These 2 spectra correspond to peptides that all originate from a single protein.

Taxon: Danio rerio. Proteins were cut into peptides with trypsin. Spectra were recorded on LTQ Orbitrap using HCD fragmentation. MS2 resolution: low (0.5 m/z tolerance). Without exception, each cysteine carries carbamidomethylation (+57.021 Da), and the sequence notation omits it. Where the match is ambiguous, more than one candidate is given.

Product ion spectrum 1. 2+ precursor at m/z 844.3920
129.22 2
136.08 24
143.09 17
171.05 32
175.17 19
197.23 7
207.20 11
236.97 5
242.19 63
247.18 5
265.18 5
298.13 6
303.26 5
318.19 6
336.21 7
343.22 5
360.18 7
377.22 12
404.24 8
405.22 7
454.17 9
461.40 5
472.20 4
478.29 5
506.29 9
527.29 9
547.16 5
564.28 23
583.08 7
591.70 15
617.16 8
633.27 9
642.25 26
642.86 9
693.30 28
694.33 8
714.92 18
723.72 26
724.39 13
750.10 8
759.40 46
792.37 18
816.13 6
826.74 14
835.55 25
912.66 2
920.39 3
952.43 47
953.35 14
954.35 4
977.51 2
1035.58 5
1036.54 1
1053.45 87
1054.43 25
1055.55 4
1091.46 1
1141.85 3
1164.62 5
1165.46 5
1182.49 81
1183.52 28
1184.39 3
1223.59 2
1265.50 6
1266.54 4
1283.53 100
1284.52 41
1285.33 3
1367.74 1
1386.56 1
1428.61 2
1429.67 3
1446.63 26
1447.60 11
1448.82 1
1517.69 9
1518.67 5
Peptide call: GLAYTETCVECTKR
Confidence: high
Lower-ranked matches: none
Annotation:
1283.53: y10
1053.45: y8
1182.49: y9
242.19: b3
952.43: y7
759.40: y12²⁺
171.05: b2
1183.52: y9 M+1
693.30: y5
642.25: y10²⁺
1446.63: y11
723.72: y11²⁺
1054.43: y8 M+1
835.55: precursor-H2O²⁺
136.08: Imm-Y
564.28: y4
175.17: y1
714.92: y11-H2O²⁺
792.37: y6
143.09: a2
591.70: y9²⁺
953.35: y7 M+1
377.22: a4
1447.60: y11 M+1
527.29: y8²⁺
506.29: b5
1517.69: y12
633.27: y10-H2O²⁺
404.24: y3
694.33: y5 M+1
617.16: b6-H2O
405.22: b4
1265.50: y10-H2O
478.29: a5
1164.62: y9-H2O
1518.67: y12 M+1
303.26: y2
547.16: y4-NH3
1035.58: y8-H2O
1429.67: y11-NH3
1428.61: y11-H2O
977.51: b9-H2O

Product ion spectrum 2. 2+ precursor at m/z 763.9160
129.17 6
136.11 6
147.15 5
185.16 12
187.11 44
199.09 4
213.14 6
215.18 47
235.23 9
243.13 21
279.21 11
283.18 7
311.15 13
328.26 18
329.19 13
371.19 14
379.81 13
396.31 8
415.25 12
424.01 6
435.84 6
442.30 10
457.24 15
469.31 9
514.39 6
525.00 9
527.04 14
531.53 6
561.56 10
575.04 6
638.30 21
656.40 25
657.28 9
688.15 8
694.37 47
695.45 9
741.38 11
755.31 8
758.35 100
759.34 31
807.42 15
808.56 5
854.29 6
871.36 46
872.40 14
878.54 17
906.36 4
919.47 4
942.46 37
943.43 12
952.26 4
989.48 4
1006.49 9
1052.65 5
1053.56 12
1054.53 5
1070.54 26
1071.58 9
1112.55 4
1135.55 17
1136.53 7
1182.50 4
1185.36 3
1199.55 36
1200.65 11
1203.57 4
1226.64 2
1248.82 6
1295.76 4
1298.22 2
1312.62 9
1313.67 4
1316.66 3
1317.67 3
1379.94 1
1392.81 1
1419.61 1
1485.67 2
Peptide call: TIIEQALPM[Oxidation]VNGPK
Confidence: fairly high
Lower-ranked matches: none
Annotation:
758.35: y7
215.18: b2
871.36: y8
187.11: a2
942.46: y9
1199.55: y11
759.34: y7 M+1
1070.54: y10
656.40: b6
638.30: b6-H2O
328.26: b3
457.24: b4
872.40: y8 M+1
311.15: b3-NH3
379.81: y7²⁺
1053.56: y10-NH3
943.43: y9 M+1
415.25: y4
741.38: y7-NH3 or a7
1200.65: y11 M+1
1312.62: y12
1071.58: y10 M+1
657.28: b6 M+1
283.18: y3-H2O
514.39: y5
129.17: y1-H2O
147.15: y1
1054.53: y10-NH3 M+1
1112.55: b10
1295.76: y12-NH3
1182.50: y11-NH3
1313.67: y12 M+1
1226.64: b11

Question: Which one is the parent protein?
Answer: Vitellogenin 2 (vtg2, Q1MTC4).